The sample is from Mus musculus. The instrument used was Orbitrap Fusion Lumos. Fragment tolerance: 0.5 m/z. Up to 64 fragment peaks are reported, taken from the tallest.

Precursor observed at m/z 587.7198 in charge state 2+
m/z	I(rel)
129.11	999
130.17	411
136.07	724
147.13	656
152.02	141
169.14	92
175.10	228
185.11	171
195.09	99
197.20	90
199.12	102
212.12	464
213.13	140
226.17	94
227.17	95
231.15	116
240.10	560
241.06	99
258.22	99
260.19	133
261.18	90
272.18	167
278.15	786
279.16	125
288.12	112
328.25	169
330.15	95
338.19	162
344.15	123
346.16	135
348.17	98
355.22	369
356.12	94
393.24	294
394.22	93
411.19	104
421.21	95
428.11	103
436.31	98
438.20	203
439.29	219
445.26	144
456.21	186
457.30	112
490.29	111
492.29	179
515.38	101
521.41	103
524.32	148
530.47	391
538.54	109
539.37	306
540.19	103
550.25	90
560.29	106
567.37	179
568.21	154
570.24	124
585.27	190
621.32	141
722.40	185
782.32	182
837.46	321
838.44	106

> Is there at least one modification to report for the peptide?
Yes, it has phosphorylation on S4.

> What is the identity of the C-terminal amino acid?
Lysine, symbol K.

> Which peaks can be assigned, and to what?
y1-H2O	129.11
y1	147.13
b2-H2O	240.10
b2	258.22
y2-H2O	260.19
y2	278.15
y3	393.24
y3 iso1	394.22
b4-H3PO4	456.21
y4	492.29
b5-H3PO4	585.27
y5	621.32
b6	782.32

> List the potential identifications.
EQES(ph)EVDMK - 0.98

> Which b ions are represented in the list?
b2 and b6.